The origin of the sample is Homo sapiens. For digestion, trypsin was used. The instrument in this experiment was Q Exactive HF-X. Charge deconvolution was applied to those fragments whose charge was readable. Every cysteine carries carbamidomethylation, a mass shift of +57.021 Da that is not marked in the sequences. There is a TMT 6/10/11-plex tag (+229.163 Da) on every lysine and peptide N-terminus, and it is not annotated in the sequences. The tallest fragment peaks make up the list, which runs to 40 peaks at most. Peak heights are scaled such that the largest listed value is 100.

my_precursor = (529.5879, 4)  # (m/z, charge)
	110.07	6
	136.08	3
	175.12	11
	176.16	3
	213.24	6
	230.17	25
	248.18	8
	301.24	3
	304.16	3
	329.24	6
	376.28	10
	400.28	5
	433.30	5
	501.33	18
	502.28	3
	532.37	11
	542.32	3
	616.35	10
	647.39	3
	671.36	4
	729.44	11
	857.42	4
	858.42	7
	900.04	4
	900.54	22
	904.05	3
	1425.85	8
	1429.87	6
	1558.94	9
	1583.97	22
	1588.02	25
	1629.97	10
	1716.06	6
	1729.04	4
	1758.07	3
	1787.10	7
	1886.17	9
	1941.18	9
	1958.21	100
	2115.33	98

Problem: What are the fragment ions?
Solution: y(1) (376.28) | y(2) (433.30) | y(3) (532.37) | y(4) (647.39) | y(9) (1716.06) | y(10) (1787.10) | b(1) (329.24) | b(2) (400.28) | b(8) (1583.97) | a(1) (301.24) | precursor (2115.33) | cleaved tag (230.17)

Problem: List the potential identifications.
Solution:
#1 VAPEKKQDVGK [99%]

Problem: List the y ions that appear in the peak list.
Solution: y1, y2, y3, y4, y9 and y10.